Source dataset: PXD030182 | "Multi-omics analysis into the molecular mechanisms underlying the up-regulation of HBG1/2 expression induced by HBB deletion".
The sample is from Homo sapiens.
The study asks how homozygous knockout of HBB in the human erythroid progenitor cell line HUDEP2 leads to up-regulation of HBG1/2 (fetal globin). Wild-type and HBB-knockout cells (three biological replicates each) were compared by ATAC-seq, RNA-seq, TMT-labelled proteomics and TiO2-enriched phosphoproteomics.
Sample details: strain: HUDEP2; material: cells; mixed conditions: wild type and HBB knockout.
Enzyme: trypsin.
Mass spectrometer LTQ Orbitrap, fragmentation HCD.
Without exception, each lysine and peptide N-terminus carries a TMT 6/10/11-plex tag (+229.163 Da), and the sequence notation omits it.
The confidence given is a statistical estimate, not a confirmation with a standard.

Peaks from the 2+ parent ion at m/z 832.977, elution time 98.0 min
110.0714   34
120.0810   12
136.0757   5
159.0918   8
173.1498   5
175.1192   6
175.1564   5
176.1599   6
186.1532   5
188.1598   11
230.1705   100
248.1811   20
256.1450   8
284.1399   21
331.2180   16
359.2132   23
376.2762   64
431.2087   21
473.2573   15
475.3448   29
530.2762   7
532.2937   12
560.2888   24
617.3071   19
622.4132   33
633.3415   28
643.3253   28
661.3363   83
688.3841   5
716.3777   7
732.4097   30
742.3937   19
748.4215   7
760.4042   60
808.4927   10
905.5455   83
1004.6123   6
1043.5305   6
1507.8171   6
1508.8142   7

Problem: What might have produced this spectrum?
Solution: ENSTVPWFVK - 0.99

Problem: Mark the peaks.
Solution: y1 376.2762, y2 475.3448, y3 622.4132, y4 808.4927, y5 905.5455, y6 1004.6123, b1 359.2132, b2 473.2573, b3 560.2888, b4 661.3363, b5 760.4042, b7 1043.5305, b4-H2O 643.3253, b5-H2O 742.3937, a1 331.2180, a3 532.2937, a4 633.3415, a5 732.4097, internal PW-CO 256.1450, internal PW 284.1399, internal PWF 431.2087, internal VPWF 530.2762, imm(F) 120.0810, imm(W) 159.0918, intact tag 230.1705

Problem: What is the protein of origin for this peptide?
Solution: Rho GTPase-activating protein 15 (ARHGAP15, Q53QZ3), residues 290 to 299.

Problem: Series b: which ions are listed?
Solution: b1, b2, b3, b4, b5 and b7.

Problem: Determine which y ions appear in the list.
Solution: y1, y2, y3, y4, y5 and y6.

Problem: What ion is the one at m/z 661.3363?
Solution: m/z 661.3363: b4, the first 4 residues (ENST), charge 1+.